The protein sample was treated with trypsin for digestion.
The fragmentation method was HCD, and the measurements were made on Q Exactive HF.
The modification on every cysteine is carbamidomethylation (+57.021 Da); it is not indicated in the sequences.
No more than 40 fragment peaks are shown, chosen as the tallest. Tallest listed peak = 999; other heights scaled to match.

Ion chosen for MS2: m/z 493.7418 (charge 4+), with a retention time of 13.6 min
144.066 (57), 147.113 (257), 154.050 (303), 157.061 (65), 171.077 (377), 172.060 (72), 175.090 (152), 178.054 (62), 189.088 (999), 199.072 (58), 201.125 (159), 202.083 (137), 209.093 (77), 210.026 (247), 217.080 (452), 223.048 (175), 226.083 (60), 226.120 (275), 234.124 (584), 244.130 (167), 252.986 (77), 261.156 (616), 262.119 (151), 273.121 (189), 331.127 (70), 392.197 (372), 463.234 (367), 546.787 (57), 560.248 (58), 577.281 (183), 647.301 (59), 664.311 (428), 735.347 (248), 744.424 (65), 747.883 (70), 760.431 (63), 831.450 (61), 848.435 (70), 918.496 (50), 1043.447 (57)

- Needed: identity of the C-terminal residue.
  Lysine, K.

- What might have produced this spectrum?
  {"SENFSSKTKDLASNAMNK": "99%"}

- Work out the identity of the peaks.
  y1 (147.11) | a2 (189.09) | b2-18 (199.07) | int(SN) (202.08) | b2 (217.08) | int(NF-28) (234.12) | y2-17 (244.13) | y2 (261.16) | int(NF) (262.12) | int(ASN) (273.12) | b3 (331.13) | y3 (392.20) | y4 (463.23) | y5-17 (560.25) | y5 (577.28) | y6 (664.31) | y7 (735.35) | y14^2 (747.88) | y8 (848.44)